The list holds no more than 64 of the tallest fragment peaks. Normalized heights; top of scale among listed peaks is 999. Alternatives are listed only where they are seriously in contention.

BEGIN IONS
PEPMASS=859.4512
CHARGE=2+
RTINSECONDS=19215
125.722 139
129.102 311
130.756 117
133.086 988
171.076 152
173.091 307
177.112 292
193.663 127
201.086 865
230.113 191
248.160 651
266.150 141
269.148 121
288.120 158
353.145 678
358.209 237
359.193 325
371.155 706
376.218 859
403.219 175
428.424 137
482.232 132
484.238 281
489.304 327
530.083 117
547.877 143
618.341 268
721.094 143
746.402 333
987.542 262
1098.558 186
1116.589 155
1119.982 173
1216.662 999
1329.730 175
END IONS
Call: AESTITQQIQEIQTK [near certain, 99%]
Backbone bonds with an ion: 10 of 14; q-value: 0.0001; Protein: Dolichyl-diphosphooligosaccharide--protein glycosyltransferase subunit 1 (TRIADDRAFT_56383, B3RXZ4); Position in protein: 474-488
Marked peaks:
* 129.102 = y1-H2O
* 173.091 = a2
* 201.086 = b2
* 230.113 = internal TQ
* 248.160 = y2
* 288.120 = b3
* 358.209 = y3-H2O
* 359.193 = y3-NH3
* 371.155 = b4-H2O
* 376.218 = y3
* 403.219 = internal STIT
* 484.238 = b5-H2O
* 489.304 = y4
* 618.341 = y5
* 746.402 = y6
* 987.542 = y8
* 1098.558 = y9-NH3
* 1216.662 = y10
* 1329.730 = y11

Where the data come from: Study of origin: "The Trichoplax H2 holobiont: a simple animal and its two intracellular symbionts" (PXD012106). Species of origin: Trichoplax sp. H2. Experimental condition: material: whole animals. Protease for the digest: trypsin. Fragmentation by HCD; spectra measured on Q Exactive.